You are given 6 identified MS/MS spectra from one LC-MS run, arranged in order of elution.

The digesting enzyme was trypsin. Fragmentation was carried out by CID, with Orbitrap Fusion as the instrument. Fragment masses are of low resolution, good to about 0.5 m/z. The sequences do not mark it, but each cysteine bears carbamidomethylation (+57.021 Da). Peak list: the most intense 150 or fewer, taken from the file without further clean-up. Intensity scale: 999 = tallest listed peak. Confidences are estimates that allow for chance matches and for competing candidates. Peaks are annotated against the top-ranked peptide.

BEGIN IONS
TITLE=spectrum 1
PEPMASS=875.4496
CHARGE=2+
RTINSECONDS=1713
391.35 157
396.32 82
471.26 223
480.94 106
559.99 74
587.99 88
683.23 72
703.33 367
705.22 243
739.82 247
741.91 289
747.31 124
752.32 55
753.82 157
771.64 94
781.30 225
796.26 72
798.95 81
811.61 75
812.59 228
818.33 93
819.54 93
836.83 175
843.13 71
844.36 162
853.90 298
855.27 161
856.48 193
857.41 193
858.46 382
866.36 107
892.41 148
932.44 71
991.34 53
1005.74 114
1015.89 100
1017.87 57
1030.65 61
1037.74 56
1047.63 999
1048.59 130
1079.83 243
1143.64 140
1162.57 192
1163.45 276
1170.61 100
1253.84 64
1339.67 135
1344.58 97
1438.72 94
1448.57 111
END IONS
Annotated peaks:
| m/z | ion |
|---|---|
| 1047.63 | y10 |
| 1162.57 | y11 +D |
| 703.33 | b6 |
| 1143.64 | b11 |
| 1339.67 | b13 +PV |
| 1438.72 | b14 +V |
| 932.44 | y9-H2O |
| 1030.65 | y10-NH3 |
| 471.26 | b4-H2O |
| 866.36 | precursor-H2O++ |
| 1048.59 | y10 isotope |
Leading candidate: YSHTVDPQSGAPVVHR
Match confidence: 0.90
Alternatives: none in contention
Elemental formula: C76H116N24O24
Bond coverage: 5 of 15
Precursor neutral mass: 1748.885 Da

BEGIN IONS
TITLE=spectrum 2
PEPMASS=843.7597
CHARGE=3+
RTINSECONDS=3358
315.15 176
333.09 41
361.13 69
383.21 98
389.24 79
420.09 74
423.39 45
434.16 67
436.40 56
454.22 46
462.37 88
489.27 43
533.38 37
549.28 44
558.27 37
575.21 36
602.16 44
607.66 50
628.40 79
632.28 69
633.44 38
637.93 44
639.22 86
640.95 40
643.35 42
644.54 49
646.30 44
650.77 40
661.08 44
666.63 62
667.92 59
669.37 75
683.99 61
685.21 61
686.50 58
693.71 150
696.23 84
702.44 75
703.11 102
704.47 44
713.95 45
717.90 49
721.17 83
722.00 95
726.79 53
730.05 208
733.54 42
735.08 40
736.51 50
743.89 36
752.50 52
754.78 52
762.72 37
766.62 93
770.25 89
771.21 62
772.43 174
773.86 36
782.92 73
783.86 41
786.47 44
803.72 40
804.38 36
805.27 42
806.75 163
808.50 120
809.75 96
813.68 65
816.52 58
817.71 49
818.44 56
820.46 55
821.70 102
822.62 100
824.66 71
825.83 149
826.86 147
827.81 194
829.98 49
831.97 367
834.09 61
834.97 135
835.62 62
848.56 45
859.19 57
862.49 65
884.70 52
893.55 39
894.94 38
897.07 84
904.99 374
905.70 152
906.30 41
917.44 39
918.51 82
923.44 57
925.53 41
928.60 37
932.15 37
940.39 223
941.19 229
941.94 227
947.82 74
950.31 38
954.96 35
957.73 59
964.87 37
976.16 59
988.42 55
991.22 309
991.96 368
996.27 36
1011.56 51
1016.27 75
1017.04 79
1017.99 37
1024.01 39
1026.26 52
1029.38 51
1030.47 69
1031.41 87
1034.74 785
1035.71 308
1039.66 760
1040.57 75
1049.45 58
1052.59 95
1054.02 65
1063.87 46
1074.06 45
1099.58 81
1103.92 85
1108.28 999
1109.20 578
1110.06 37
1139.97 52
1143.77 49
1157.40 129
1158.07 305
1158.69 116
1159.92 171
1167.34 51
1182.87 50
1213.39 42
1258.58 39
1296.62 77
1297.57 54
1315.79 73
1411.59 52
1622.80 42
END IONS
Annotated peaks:
| m/z | ion |
|---|---|
| 489.27 | y4 |
| 1052.59 | y9 |
| 904.99 | y16++ |
| 940.39 | y17++ +A |
| 991.22 | y18++ +T |
| 1034.74 | y19++ +S |
| 1108.28 | y20++ +F |
| 1158.07 | y21++ +V |
| 772.43 | y21+++ |
| 315.15 | b3 +SQV |
| 462.37 | b4 +F |
| 549.28 | b5 +S |
| 721.17 | b7 +TA |
Leading candidate: SQVFSTADDNQNAVTIHVLQGER
Match confidence: 0.90
Alternatives: none in contention
Elemental formula: C106H169N33O39
Bond coverage: 8 of 22
Precursor neutral mass: 2528.257 Da

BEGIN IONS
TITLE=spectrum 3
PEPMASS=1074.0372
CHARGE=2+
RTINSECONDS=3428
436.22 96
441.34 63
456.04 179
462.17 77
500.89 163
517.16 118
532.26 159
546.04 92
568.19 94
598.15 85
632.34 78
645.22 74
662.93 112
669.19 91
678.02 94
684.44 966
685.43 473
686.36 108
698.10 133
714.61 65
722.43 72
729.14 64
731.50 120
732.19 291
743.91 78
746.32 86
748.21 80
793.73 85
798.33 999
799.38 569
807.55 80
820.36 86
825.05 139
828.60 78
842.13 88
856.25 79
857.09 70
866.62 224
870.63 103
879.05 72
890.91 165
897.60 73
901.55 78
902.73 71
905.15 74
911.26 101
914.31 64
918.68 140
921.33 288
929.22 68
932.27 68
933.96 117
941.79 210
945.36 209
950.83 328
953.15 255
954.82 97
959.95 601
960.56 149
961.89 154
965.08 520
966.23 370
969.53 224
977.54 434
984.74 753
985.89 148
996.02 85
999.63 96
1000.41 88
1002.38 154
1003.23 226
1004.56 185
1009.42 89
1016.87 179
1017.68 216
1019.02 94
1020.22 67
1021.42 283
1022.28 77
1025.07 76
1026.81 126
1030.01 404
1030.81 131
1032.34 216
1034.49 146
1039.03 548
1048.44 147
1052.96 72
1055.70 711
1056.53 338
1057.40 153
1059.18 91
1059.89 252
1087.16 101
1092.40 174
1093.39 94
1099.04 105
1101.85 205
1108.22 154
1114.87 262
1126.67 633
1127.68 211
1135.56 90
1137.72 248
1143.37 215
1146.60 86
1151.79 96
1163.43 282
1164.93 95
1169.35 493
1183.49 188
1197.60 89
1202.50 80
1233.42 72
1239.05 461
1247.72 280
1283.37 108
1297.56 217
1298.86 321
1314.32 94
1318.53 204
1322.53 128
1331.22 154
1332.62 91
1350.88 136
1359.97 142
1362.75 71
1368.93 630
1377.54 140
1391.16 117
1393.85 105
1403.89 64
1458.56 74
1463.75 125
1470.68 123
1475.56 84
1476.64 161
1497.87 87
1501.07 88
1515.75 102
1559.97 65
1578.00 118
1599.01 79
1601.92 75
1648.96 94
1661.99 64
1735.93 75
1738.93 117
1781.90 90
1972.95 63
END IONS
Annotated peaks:
| m/z | ion |
|---|---|
| 684.44 | y6 |
| 798.33 | y7 +N |
| 897.60 | y8 +V |
| 984.74 | y9 +S |
| 1055.70 | y10 +A |
| 1126.67 | y11 +A |
| 1197.60 | y12 +A |
| 1298.86 | y13 +T |
| 532.26 | b5 |
| 1021.42 | b10 |
| 1092.40 | b11 +A |
| 1163.43 | b12 +A |
| 1463.75 | b15 +SVN |
| 1972.95 | b20 |
| 932.27 | b9-H2O |
| 1146.60 | b12-NH3 |
| 1233.42 | b13-NH3 |
| 1332.62 | b14-NH3 |
| 685.43 | y6 isotope |
| 799.38 | y7 isotope |
| 985.89 | y9 isotope |
| 1022.28 | b10 isotope |
| 1056.53 | y10 isotope |
| 1093.39 | b11 isotope |
| 1127.68 | y11 isotope |
Leading candidate: MNASQTESTAAASVNPGEILR
Match confidence: 0.90
Alternatives: none in contention
Elemental formula: C87H147N27O34S
Bond coverage: 10 of 20
Precursor neutral mass: 2146.060 Da

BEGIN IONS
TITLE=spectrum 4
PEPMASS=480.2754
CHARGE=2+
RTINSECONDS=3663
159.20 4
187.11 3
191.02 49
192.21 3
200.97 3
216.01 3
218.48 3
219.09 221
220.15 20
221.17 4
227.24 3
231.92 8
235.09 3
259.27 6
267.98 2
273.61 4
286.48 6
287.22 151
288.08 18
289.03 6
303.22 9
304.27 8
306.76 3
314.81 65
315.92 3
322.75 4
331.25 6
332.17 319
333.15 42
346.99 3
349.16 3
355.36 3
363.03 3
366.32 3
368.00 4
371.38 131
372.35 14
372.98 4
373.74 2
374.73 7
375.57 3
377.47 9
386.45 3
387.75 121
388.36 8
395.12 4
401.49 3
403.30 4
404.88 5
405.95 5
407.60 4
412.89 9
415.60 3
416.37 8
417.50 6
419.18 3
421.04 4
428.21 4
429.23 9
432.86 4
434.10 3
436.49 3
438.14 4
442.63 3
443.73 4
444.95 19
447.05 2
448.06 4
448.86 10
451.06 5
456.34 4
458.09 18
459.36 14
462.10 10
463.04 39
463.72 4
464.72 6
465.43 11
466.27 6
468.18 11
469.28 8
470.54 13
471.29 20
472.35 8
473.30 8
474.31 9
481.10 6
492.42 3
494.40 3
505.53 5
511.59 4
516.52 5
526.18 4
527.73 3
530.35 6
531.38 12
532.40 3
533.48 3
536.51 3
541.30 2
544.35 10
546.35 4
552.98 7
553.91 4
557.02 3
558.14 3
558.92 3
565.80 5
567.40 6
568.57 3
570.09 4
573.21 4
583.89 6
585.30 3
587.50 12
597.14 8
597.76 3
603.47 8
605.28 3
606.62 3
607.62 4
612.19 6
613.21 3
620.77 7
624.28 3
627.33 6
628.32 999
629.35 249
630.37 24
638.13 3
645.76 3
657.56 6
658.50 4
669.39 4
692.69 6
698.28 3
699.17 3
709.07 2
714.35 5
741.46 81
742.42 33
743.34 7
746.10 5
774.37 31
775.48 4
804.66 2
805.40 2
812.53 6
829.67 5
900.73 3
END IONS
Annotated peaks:
| m/z | ion |
|---|---|
| 628.32 | y6 |
| 314.81 | y6++ |
| 741.46 | y7 +I |
| 371.38 | y7++ |
| 219.09 | b2 +FA |
| 332.17 | b3 +I |
| 191.02 | a2 |
| 471.29 | precursor-H2O++ |
| 629.35 | y6 isotope |
| 742.42 | y7 isotope |
Leading candidate: FAIPDLAGR
Match confidence: 0.95
Alternatives: none in contention
Elemental formula: C44H70N12O12
Bond coverage: 2 of 8
Precursor neutral mass: 958.536 Da

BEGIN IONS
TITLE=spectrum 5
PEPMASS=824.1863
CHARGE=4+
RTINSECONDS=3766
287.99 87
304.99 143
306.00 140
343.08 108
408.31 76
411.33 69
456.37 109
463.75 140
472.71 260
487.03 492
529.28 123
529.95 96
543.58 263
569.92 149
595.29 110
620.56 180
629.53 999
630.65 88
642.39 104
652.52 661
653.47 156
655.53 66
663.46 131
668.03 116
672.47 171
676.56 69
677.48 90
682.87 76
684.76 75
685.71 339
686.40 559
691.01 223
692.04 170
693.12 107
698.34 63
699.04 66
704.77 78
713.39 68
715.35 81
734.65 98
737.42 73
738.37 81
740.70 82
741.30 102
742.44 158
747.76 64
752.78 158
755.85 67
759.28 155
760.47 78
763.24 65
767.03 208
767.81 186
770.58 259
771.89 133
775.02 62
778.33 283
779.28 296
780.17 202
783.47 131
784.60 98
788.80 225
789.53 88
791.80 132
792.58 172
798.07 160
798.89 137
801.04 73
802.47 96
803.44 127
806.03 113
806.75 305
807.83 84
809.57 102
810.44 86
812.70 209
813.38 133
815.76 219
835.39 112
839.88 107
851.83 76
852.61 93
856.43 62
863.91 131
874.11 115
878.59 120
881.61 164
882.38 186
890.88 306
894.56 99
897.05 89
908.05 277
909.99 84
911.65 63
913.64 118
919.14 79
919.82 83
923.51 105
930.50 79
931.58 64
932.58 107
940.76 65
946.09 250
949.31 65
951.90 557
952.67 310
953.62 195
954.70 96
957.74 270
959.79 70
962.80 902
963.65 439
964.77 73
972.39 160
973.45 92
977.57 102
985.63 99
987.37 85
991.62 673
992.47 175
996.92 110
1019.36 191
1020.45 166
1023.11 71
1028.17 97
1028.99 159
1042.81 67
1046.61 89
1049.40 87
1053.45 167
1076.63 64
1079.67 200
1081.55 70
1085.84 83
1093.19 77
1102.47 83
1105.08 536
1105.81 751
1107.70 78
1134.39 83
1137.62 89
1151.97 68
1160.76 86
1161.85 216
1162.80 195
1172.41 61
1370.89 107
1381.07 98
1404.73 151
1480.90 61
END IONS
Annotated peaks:
| m/z | ion |
|---|---|
| 456.37 | y4 |
| 652.52 | y6 +PV |
| 881.61 | y8 +TQ |
| 1137.62 | y11 +GKA |
| 878.59 | y17++ |
| 962.80 | y19++ +PA |
| 1019.36 | y20++ +L |
| 1076.63 | y21++ +D |
| 1105.08 | y22++ +G |
| 1161.85 | y23++ +L |
| 775.02 | y23+++ |
| 991.62 | y29+++ |
| 663.46 | b6 |
| 778.33 | b7 +D |
| 835.39 | b8 +G |
| 972.39 | b9 +H |
| 487.03 | b9++ |
| 543.58 | b10++ +L |
| 629.53 | b12++ +GD |
| 685.71 | b13++ +L |
| 734.65 | b14++ +P |
| 908.05 | b17++ +ALY |
| 957.74 | b18++ +V |
| 1107.70 | b22++ |
| 653.47 | y6 isotope |
| 973.45 | b9 isotope |
Leading candidate: HGQPWGDGHLGDLPALYVGADGKATQPVLAPR
Match confidence: 0.99
Alternatives: none in contention
Elemental formula: C148H225N43O43
Bond coverage: 18 of 31
Precursor neutral mass: 3292.716 Da

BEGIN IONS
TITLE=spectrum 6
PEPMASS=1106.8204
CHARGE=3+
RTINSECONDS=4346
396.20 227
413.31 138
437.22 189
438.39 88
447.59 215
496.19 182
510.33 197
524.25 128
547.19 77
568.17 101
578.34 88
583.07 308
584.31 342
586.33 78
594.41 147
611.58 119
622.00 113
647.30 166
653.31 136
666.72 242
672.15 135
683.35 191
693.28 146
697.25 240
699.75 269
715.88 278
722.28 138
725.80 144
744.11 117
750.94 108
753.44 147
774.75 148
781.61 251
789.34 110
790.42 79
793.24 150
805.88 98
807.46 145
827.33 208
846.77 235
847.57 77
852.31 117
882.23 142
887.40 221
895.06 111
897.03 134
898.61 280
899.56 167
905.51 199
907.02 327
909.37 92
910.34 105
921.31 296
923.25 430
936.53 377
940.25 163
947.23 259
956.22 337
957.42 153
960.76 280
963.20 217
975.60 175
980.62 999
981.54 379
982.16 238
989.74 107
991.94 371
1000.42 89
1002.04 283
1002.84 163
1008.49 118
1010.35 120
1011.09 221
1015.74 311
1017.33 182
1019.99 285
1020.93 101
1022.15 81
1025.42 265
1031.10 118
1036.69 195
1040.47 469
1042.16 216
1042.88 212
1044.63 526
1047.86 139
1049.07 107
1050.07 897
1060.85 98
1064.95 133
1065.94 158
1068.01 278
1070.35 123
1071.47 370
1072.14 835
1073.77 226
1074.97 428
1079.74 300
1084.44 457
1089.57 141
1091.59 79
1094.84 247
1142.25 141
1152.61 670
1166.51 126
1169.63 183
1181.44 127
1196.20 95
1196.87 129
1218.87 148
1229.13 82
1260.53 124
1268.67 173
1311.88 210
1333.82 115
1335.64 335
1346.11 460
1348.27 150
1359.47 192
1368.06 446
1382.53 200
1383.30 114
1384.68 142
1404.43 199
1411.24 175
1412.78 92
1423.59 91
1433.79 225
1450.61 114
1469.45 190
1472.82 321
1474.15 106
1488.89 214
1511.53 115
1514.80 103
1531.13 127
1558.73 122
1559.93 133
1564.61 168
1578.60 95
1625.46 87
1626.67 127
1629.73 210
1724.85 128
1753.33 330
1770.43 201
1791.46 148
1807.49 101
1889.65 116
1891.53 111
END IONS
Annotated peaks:
| m/z | ion |
|---|---|
| 437.22 | y3 +YVR |
| 584.31 | y4 +F |
| 923.25 | y7 +PEI |
| 980.62 | y8 +G |
| 1152.61 | y10 +GD |
| 1382.53 | y12 +DD |
| 1511.53 | y13 +E |
| 1626.67 | y14 +D |
| 827.33 | b9 |
| 1071.47 | b11 +ED |
| 715.88 | b14++ +EDD |
| 789.34 | b15++ +F |
| 846.77 | b16++ +D |
| 1368.06 | b26++ |
| 1074.97 | b20-H2O++ |
| 697.25 | y5 or b8-NH3 |
| 981.54 | y8 isotope |
Leading candidate: AGLKSADALEDEDDFDDEDDGDGPEIFYVR
Match confidence: 0.90
Alternatives: none in contention
Elemental formula: C141H204N34O59
Bond coverage: 12 of 29
Precursor neutral mass: 3317.439 Da